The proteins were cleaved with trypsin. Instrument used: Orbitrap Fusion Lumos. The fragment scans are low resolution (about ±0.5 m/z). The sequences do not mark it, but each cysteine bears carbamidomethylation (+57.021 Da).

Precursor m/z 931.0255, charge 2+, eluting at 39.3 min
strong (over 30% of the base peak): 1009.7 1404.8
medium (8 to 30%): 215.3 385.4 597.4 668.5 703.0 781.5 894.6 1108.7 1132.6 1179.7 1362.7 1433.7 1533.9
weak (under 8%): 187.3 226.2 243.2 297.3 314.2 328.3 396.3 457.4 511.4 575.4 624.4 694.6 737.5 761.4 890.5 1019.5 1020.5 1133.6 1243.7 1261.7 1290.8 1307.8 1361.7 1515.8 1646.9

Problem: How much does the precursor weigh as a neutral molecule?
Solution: The neutral mass is 1860.036 Da, from (m/z − 1.00728) × 2.

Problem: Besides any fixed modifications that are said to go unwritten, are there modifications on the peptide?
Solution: None.

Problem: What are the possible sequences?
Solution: TLLEPQAVDIIAPDLPR
Confidence: 99%
Alternatives: nothing close

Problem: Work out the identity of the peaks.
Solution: 385.4 -> y3; 597.4 -> y5; 668.5 -> y6; 781.5 -> y7; 894.6 -> y8; 1009.7 -> y9; 1108.7 -> y10; 1179.7 -> y11; 1307.8 -> y12; 1404.8 -> y13; 703.0 -> y13^2; 1533.9 -> y14; 1646.9 -> y15; 215.3 -> b2; 328.3 -> b3; 457.4 -> b4; 1290.8 -> y12-NH3; 1515.8 -> y14-H2O; 187.3 -> a2

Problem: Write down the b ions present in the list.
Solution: b2, b3 and b4.

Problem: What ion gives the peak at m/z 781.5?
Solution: Ion: y7. m/z: 781.5. Corresponds to the last 7 residues (IAPDLPR), charge 1+.

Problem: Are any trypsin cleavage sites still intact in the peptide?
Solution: None present.